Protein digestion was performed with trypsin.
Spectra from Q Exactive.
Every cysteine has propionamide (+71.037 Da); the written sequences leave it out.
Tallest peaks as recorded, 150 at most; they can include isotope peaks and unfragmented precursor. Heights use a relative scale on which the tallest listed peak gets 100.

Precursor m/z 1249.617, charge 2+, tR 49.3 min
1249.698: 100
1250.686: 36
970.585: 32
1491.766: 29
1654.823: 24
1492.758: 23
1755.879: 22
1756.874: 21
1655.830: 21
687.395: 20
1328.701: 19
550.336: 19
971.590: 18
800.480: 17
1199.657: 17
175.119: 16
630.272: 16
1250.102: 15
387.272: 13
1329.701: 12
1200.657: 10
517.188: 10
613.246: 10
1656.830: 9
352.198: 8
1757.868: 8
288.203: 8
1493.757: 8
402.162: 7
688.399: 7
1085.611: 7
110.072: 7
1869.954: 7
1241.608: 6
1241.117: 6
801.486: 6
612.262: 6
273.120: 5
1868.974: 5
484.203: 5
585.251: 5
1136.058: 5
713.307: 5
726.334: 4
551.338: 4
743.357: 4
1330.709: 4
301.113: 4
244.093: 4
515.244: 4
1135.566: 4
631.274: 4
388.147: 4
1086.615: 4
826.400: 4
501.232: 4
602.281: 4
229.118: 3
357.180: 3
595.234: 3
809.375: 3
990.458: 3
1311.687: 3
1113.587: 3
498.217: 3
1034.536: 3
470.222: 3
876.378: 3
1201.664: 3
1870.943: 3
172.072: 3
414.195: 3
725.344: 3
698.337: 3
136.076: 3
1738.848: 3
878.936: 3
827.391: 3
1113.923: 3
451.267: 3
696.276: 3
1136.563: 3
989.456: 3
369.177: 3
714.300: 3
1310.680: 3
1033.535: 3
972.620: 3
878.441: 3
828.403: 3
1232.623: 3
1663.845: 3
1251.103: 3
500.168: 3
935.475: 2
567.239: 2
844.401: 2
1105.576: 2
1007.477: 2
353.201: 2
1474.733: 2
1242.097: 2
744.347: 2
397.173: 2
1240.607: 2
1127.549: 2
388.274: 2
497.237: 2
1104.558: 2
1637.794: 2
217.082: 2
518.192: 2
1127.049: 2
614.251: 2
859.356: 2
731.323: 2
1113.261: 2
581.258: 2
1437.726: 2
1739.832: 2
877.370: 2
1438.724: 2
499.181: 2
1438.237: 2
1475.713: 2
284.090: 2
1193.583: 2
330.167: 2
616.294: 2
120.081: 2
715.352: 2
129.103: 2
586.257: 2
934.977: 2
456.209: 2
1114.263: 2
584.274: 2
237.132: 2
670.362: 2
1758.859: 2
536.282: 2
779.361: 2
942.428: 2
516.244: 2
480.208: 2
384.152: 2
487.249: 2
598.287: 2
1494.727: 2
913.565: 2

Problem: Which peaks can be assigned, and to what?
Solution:
970.585  y8
1491.766  y12
1654.823  y13
1492.758  y12 isotope
1755.879  y14
1756.874  y14 isotope
1655.830  y13 isotope
687.395  y5
1328.701  y11
550.336  y4
971.590  y8 isotope
800.480  y6
1199.657  y10
175.119  y1
630.272  b6
387.272  y3
1329.701  y11 isotope
1200.657  y10 isotope
613.246  b6-NH3
1656.830  y13 2nd isotope
1757.868  y14 2nd isotope
288.203  y2
1493.757  y12 2nd isotope
402.162  internal TGNE
688.399  y5 isotope
1085.611  y9
110.072  Imm-H
1241.608  p-H2O(2+) 2nd isotope
1241.117  p-H2O(2+) isotope
801.486  y6 isotope
612.262  b6-H2O
273.120  internal TGN
1868.974  y15
484.203  b5-NH3
1136.058  y19(2+) isotope
726.334  b7-NH3
551.338  y4 isotope
743.357  b7
1330.709  y11 2nd isotope
301.113  internal GNE
244.093  internal NE
1135.566  y19(2+)
631.274  b6 isotope
388.147  internal DTGN
1086.615  y9 isotope
826.400  b8-H2O
501.232  b5
602.281  a6
229.118  b2
357.180  internal NEL
990.458  b9-H2O isotope
1311.687  y11-H2O isotope
1201.664  y10 2nd isotope
172.072  internal GN
725.344  b7-H2O
136.076  Imm-Y
1738.848  y14-NH3
878.936  y14(2+) isotope
1136.563  y19(2+) 2nd isotope
989.456  b9-H2O
369.177  b4-H2O
1310.680  y11-H2O
878.441  y14(2+)
935.475  y15(2+) isotope
844.401  b8
1007.477  b9
1474.733  y12-NH3
1240.607  p-H2O(2+)
388.274  y3 isotope
1637.794  y13-NH3
217.082  internal DT
614.251  b6-NH3 isotope
330.167  b3
934.977  y15(2+)
670.362  y5-NH3
1758.859  y14 3rd isotope
913.565  y7

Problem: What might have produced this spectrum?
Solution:
  IDTGNELTYYENDGILHYVIR - firm, 99%

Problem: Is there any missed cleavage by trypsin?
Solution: The peptide contains none.

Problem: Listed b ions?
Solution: b2, b3, b5, b6, b7, b8 and b9.

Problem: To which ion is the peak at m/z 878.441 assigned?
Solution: m/z: 878.441 | Ion: y14(2+) | Description: the last 14 residues (TYYENDGILHYVIR), charge 2+